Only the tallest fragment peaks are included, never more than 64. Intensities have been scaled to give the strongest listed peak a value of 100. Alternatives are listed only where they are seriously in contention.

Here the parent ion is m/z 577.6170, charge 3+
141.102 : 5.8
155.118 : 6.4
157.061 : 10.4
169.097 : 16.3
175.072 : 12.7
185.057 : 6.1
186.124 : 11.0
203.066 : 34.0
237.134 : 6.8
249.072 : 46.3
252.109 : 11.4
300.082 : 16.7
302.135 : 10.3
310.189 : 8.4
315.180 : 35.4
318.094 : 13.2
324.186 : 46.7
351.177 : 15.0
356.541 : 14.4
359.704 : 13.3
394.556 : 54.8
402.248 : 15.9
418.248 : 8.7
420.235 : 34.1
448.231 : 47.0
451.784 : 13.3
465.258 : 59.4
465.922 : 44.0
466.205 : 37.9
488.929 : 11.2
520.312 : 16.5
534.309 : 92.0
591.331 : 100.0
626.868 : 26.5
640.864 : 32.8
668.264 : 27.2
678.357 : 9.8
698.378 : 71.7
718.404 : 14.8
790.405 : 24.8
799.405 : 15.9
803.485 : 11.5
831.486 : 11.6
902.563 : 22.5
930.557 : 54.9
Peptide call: RAGYKAAIVHNVDSDD
Reliability: highly likely
Modifications: none | Calculated mass: 1729.8384 Da | Mass error: -5.3 ppm | Matched intensity: 69% | Backbone bonds with an ion: 11 of 15 | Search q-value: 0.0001 | From protein: E3 ubiquitin-protein ligase RNF13 (Rnf13, O54965) | Order not fixed by the main ion series: R1-Y4, K5-A6
Fragment ions: internal-DS-CO 175.072 | internal-DS-H2O 185.057 | internal-DS 203.066 | internal-VH 237.134 | y2 249.072 | internal-HN 252.109 | internal-VDS 302.135 | b6-H2O^2 315.180 | y3-H2O 318.094 | b6^2 324.186 | internal-VHN 351.177 | b7^2 359.704 | a4 420.235 | b4 448.231 | internal-HNVD 466.205 | b10^2 534.309 | b11^2 591.331 | b12^2 640.864 | b13^2 698.378 | b7 718.404 | b15-H2O^2 790.405 | b15^2 799.405 | a8 803.485 | b8 831.486 | a9 902.563 | b9 930.557

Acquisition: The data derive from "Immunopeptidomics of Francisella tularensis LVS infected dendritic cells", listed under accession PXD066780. The spectra come from peptides that were not subjected to protease digestion. MS instrument: Q Exactive.